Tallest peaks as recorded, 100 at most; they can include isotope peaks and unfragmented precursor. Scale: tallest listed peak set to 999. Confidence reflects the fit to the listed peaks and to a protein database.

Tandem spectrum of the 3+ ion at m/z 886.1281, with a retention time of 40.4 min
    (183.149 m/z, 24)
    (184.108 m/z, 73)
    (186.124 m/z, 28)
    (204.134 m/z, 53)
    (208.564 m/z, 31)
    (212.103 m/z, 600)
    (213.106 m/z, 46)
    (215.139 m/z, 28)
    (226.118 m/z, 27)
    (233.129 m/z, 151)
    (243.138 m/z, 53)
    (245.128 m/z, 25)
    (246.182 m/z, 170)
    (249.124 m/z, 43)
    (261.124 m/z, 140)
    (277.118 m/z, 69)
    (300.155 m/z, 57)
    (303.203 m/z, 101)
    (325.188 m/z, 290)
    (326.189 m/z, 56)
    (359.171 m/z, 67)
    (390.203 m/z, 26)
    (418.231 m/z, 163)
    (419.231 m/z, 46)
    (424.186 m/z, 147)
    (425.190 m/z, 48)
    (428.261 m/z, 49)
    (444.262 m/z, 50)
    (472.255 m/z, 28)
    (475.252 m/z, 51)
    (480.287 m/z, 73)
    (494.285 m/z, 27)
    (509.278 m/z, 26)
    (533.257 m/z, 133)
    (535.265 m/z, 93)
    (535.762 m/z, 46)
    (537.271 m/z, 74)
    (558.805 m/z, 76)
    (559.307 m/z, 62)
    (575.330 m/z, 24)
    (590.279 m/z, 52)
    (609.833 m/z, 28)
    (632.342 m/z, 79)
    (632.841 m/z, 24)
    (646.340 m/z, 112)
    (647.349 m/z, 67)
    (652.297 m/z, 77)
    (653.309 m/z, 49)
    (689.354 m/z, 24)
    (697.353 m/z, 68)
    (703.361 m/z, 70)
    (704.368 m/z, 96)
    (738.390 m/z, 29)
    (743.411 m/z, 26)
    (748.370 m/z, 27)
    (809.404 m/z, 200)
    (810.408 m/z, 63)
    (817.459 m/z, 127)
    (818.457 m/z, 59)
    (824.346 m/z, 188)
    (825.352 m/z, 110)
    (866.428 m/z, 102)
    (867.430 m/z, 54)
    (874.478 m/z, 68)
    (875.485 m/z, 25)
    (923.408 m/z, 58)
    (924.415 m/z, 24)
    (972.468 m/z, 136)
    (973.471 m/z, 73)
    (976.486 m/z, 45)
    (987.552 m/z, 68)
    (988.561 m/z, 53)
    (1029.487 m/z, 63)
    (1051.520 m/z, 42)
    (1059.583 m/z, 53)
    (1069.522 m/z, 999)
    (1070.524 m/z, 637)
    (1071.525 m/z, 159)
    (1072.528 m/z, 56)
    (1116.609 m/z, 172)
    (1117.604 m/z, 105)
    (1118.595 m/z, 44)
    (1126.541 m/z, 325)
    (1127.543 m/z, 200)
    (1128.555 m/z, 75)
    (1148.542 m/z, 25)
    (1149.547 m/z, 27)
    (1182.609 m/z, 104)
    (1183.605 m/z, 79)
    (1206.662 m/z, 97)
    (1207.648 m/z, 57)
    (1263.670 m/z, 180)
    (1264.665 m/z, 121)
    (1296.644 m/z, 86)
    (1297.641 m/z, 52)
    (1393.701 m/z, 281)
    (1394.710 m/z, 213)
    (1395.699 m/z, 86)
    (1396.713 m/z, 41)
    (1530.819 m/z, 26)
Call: NKK[Carbamidomethyl]FELGLEFPNLPYYIDGDVK
Confidence: 0.40
Alternatives: [Carbamidomethyl]-NKKFELGLEFPNLPYYIDGDVK [0.25]
The doubt is over which residue is modified.
Peaks accounted for (first sequence): 184.11 = int(PN-28), 212.10 = int(PN), 213.11 = int(PN) 13C, 226.12 = b2-17, 233.13 = int(PY-28), 245.13 = int(FP), 246.18 = y2, 249.12 = int(FE-28), 261.12 = int(PY), 277.12 = int(FE), 300.16 = int(ELG), 325.19 = int(PNL), 326.19 = int(PNL) 13C, 359.17 = int(FPN), 390.20 = int(FEL), 418.23 = y4, 419.23 = y4 13C, 424.19 = int(PYY), 425.19 = int(PYY) 13C, 428.26 = b3, 472.26 = int(FPNL), 494.29 = b8^2+, 533.26 = y5, 535.27 = y9^2+, 535.76 = y9^2+ 13C, 537.27 = int(LPYY), 558.81 = b9^2+, 559.31 = b9^2+ 13C, 575.33 = b4, 632.34 = b10^2+, 632.84 = b10^2+ 13C, 646.34 = y6, 647.35 = y6 13C, 652.30 = int(PYYID), 697.35 = y12^2+, 704.37 = b5, 748.37 = int(PNLPYY), 809.40 = y7, 810.41 = y7 13C, 817.46 = b6, 818.46 = b6 13C, 874.48 = b7, 875.49 = b7 13C, 972.47 = y8, 973.47 = y8 13C, 987.55 = b8, 988.56 = b8 13C, 1051.52 = y9-18, 1069.52 = y9, 1070.52 = y9 13C, 1071.53 = y9 13C2, 1072.53 = y9 13C3, 1116.61 = b9, 1117.60 = b9 13C, 1182.61 = y10, 1183.61 = y10 13C, 1263.67 = b10, 1264.67 = b10 13C, 1296.64 = y11, 1297.64 = y11 13C, 1393.70 = y12, 1394.71 = y12 13C

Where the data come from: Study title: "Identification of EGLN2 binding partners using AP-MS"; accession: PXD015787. The specimen is from Homo sapiens. GST pull-down from cell lysates; proteins reduced, alkylated and trypsin-digested overnight; peptides desalted and analysed by nanoLC-MS/MS on Easy nLC 1000 coupled to Q Exactive HF. Sample conditions: material: cell lysate GST pull-down; extract: GST affinity purification, tryptic peptides. Protease: trypsin. The method of fragmentation was HCD.